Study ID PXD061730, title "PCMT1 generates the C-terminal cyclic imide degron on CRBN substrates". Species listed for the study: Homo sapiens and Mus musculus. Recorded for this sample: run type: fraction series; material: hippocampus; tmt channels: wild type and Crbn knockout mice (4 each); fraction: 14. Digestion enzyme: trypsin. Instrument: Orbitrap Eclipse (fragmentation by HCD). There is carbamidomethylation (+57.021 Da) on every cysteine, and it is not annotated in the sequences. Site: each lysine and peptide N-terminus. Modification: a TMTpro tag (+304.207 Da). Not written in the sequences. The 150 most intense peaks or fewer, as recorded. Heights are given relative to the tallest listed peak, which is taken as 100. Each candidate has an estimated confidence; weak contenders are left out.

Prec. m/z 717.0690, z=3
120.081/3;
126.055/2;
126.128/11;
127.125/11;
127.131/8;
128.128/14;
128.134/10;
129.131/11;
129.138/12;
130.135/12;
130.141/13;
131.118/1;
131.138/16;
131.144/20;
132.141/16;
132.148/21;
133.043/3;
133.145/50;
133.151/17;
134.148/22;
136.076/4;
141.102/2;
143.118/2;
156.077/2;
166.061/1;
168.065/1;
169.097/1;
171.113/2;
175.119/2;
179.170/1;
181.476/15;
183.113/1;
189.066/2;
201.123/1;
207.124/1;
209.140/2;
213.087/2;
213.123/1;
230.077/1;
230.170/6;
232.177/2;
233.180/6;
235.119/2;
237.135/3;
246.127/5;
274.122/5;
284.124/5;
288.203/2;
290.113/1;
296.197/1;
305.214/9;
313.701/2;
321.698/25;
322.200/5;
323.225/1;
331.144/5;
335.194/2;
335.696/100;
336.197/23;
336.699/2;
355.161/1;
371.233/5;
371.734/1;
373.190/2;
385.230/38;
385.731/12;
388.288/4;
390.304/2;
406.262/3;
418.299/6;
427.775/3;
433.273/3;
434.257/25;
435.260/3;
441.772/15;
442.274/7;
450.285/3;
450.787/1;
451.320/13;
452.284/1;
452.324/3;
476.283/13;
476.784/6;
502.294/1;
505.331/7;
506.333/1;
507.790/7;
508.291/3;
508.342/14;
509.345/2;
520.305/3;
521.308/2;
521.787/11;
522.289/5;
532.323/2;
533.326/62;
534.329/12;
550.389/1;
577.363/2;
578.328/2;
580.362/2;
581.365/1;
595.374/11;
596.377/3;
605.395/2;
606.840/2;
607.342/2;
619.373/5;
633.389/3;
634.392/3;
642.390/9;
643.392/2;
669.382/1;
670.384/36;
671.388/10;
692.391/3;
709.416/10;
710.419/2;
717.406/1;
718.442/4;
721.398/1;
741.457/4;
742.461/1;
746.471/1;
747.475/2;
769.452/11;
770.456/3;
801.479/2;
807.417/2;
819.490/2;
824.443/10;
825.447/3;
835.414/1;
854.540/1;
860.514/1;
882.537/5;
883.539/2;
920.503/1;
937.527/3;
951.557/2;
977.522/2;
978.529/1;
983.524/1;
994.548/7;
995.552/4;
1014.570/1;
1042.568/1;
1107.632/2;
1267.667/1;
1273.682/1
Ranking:
1. EVHVLCLGLDNSGK, 99%
PTMs: only the fixed ones; Molecular formula: C81[13C]14H159N21[15N]4O28S; Monoisotopic mass: 2148.1858 Da; Precursor mass error: -0.3 ppm; Explained intensity: 80%; Observed mass: 2148.185 Da
Peak annotations:
451.320,y1
508.342,y2
595.374,y3
709.416,y4
824.443,y5
937.527,y6
994.548,y7
1107.632,y8
1267.667,y9
434.257,b1
533.326,b2
670.384,b3
335.696,b3^2
769.452,b4
385.230,b4^2
882.537,b5
441.772,b5^2
1042.568,b6
521.787,b6^2
578.328,b7^2
606.840,b8^2
577.363,y3-H2O
692.391,y4-NH3
807.417,y5-NH3
920.503,y6-NH3
977.522,y7-NH3
406.262,a1
505.331,a2
642.390,a3
741.457,a4
854.540,a5
1014.570,a6
143.118,internal LG-CO
171.113,internal LG
209.140,internal VH-CO
230.077,internal DN
237.135,internal VH
246.127,internal LC-CO
274.122,internal LC
331.144,internal CLG
373.190,internal VLC
133.043,imm(C(cam))
305.214,tag ion
126.128,tag reporter
127.125,tag reporter
127.131,tag reporter
128.128,tag reporter
128.134,tag reporter
129.131,tag reporter
129.138,tag reporter
130.135,tag reporter
130.141,tag reporter
131.138,tag reporter
131.144,tag reporter
132.141,tag reporter
132.148,tag reporter
133.145,tag reporter
133.151,tag reporter
134.148,tag reporter
336.197,b3^2 13C
336.699,b3^2 13C2
385.731,b4^2 13C
435.260,b1 13C
442.274,b5^2 13C
452.324,y1 13C
506.333,a2 13C
509.345,y2 13C
522.289,b6^2 13C
534.329,b2 13C
596.377,y3 13C
607.342,b8^2 13C
643.392,a3 13C
671.388,b3 13C
710.419,y4 13C
742.461,a4 13C
770.456,b4 13C
825.447,y5 13C
883.539,b5 13C
978.529,y7-NH3 13C
995.552,y7 13C